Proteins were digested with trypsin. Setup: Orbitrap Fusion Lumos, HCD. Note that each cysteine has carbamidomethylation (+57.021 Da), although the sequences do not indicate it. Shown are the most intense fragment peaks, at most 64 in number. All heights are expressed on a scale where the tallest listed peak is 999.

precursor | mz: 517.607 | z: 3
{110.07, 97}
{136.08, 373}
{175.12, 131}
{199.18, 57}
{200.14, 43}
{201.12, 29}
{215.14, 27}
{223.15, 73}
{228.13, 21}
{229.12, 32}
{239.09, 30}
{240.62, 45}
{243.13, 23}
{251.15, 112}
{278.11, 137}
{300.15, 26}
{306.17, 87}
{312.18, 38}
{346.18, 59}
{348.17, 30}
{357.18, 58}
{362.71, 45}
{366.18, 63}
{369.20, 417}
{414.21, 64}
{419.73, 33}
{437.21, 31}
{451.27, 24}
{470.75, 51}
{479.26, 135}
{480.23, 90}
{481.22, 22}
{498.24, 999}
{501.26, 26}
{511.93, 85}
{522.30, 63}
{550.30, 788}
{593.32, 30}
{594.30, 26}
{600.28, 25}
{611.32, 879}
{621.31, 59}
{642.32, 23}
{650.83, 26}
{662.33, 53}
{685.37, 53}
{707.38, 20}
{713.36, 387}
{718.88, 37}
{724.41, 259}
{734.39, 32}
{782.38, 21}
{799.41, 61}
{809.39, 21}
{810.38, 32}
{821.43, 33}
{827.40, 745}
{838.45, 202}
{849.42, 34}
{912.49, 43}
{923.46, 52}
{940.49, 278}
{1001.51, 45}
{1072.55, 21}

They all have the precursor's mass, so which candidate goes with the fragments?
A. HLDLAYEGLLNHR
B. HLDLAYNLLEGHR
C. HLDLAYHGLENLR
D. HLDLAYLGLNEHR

Chosen: B (HLDLAYNLLEGHR).

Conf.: firm, 99%
Annotation: 175.12 y1, 312.18 y2, 369.20 y3, 498.24 y4, 611.32 y5, 306.17 y5^2, 724.41 y6, 362.71 y6^2, 838.45 y7, 419.73 y7^2, 1001.51 y8, 501.26 y8^2, 1072.55 y9, 593.32 y10^2, 650.83 y11^2, 707.38 y12^2, 251.15 b2, 366.18 b3, 479.26 b4, 550.30 b5, 713.36 b6, 357.18 b6^2, 827.40 b7, 414.21 b7^2, 940.49 b8, 470.75 b8^2, 480.23 y4-18, 481.22 y4-17, 240.62 y4-18^2, 594.30 y5-17, 821.43 y7-17, 642.32 y11-17^2, 348.17 b3-18, 809.39 b7-18, 810.38 b7-17, 923.46 b8-17, 223.15 a2, 451.27 a4, 522.30 a5, 685.37 a6, 799.41 a7, 912.49 a8, 511.93 precursor-17^3, 200.14 NL-28 internal, 201.12 LD-28 internal, 215.14 LE-28 internal, 228.13 NL internal, 229.12 LD internal, 243.13 LE internal, 278.11 YN internal, 300.15 DLA internal, 437.21 LEGH internal, 110.07 H immonium, 136.08 Y immonium